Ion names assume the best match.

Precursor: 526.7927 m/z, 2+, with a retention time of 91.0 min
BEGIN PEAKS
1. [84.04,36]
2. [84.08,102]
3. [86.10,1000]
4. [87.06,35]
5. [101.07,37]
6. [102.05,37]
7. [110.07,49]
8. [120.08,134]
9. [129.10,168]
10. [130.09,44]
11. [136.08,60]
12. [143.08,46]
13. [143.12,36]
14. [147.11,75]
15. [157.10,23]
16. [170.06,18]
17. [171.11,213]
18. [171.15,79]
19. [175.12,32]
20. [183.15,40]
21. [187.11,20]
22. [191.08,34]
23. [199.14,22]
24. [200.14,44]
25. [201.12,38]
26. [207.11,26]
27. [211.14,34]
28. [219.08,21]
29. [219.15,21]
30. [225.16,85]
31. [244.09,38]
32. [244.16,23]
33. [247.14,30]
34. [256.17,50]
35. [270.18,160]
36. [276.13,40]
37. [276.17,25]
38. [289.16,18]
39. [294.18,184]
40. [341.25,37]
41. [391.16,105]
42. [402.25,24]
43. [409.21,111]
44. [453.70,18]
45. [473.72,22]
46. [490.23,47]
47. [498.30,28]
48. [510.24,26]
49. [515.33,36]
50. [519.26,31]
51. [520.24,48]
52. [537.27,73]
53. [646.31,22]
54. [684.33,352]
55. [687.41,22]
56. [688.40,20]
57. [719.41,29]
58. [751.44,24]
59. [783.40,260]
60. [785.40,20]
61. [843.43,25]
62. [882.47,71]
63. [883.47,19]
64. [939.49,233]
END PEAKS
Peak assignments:
147.11 → y1 +K
294.18 → y2 +F
409.21 → y3 +D
537.27 → y4 +Q
684.33 → y5 +F
783.40 → y6 +V
882.47 → y7 +V
939.49 → y8 +G
171.11 → b2 +IG
270.18 → b3 +V
129.10 → y1-H2O
130.09 → y1-NH3
520.24 → y4-NH3
498.30 → b5-H2O
143.12 → a2
157.10 → internal-GV
171.15 → internal-VV-CO
199.14 → internal-VV
219.15 → internal-VF-CO
244.09 → internal-QD
247.14 → internal-VF
256.17 → internal-GVV
276.13 → internal-FQ
391.16 → internal-FQD
490.23 → internal-VFQD
84.04 → imm. Q-NH3
84.08 → imm. K-NH3
86.10 → imm. L/I
101.07 → imm. Q
120.08 → imm. F
Match: IGVVFQDFK
Chance of being right: 99%
Formula: C51H77N11O13
Explained intensity: 78%
Cleavages seen: 8 of 8
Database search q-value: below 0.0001
Protein match: Cell division ATP-binding protein FtsE (ftsE, A0ABM5M1H9)
Residues whose order the peaks leave open: none

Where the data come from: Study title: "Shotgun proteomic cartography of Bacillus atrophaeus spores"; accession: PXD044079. The biological source of the sample is Bacillus atrophaeus ATCC 9372. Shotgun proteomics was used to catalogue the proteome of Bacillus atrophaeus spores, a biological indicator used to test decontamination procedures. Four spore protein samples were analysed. The protein sample was treated with trypsin for digestion. The instrument in this experiment was Q Exactive HF.